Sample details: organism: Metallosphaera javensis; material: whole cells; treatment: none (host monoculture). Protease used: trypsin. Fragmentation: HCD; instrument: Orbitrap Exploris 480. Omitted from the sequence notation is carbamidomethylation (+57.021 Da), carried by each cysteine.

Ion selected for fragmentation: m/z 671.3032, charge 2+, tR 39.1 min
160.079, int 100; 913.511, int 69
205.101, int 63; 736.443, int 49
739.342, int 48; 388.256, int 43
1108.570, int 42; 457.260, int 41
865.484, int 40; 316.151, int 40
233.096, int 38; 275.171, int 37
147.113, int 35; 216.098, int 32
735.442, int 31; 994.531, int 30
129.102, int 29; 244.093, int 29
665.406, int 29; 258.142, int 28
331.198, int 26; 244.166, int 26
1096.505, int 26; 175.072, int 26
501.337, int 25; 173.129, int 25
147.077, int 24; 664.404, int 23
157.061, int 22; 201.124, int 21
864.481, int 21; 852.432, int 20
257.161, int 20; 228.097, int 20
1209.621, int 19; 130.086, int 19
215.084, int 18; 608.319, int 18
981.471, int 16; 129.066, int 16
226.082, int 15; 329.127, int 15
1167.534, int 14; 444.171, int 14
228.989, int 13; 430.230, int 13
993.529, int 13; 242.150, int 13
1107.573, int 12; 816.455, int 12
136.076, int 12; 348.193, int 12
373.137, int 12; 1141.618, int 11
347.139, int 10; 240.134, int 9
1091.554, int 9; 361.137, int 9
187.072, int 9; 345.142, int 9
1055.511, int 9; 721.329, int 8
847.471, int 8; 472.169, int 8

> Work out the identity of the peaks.
y1-H2O 129.10, y1-NH3 130.09, immonium Y 136.08, a2 147.08, y1 147.11, b2-H2O 157.06, b2 175.07, b3-H2O 228.10, y2 244.17, y3 331.20, b4 361.14, b5-H2O 472.17, y6-H2O 721.33, y6 739.34, y7 852.43, y8 981.47, y9 1096.51, y10 1167.53

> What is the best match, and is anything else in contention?
SSADEIMNYSPK
Conf.: 0.99
Probable second peptide in the scan: MTNEEAYLLQK [z=2] - b2 233.10, y2 275.17, b3 347.14, y3 388.26, y4 501.34, y5 664.40, y6 735.44, y7 864.48, y8 993.53, y9 1107.57